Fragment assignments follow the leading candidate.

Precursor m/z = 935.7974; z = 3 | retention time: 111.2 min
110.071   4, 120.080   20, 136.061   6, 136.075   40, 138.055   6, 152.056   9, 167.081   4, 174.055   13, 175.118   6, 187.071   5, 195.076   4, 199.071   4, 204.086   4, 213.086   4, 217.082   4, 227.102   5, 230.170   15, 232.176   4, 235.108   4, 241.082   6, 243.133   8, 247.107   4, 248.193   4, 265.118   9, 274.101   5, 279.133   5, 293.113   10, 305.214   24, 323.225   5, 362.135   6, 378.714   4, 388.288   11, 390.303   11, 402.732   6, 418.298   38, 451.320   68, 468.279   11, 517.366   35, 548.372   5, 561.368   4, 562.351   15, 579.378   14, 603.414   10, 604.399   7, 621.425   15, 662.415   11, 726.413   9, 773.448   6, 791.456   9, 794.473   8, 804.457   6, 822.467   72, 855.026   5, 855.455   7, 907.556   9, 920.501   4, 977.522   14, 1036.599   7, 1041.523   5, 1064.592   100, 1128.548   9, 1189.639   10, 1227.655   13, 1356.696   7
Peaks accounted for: 451.320 is y1+ +K[TMTpro] | 579.378 is y2+ +Q | 726.413 is y3+ +M[Oxidation] | 855.455 is y4+ +E | 1041.523 is y6+ +GE | 1128.548 is y7+ +S | 418.298 is b1+ +[TMTpro]-I | 517.366 is b2+ +V | 604.399 is b3+ +S | 822.467 is b4+ +W[Dioxidation] | 1064.592 is b6+ +LE | 1227.655 is b7+ +Y | 1356.696 is b8+ +E | 561.368 is y2-H2O+ | 562.351 is y2-NH3+ | 662.415 is y3-CH4SO+ | 791.456 is y4-CH4SO+ | 920.501 is y5-CH4SO+ | 977.522 is y6-CH4SO+ | 804.457 is b4-H2O+ | 390.303 is a1+ | 794.473 is a4+ | 1036.599 is a6+ | 187.071 is internal-GE | 199.071 is internal-ES-H2O | 217.082 is internal-ES | 235.108 is internal-SF | 243.133 is internal-LE | 265.118 is internal-EY-CO | 274.101 is internal-SGE | 293.113 is internal-EY | 120.080 is F immonium | 136.075 is Y immonium | 305.214 is cleaved tag
Assignment: [TMTpro]-IVSW[Dioxidation]LEYESSFSGEEM[Oxidation]QK[TMTpro]
Probability correct: 0.90
Modified residues: a TMTpro tag on the N-terminus, dioxidation on W4, oxidation on M16 and a TMTpro tag on K18
Elemental formula: C112[13C]14H191N23[15N]4O42S
Precursor error: -0.3 ppm
Intensity explained: 75%
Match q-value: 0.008
Protein: Peptidyl-prolyl cis-trans isomerase FKBP4 (Fkbp4, P30416)
Protein positions: 296-313
Taxon: Mus musculus
Order not shown by the fragments: L5-E6, S9-F11, G13-E14

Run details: Origin (species): Mus musculus. Sample details: material: chondrocytes; extract: phosphopeptide enriched (Fe-NTA); fraction: 07. The proteins underwent trypsin digestion. The data come from Orbitrap Fusion Lumos.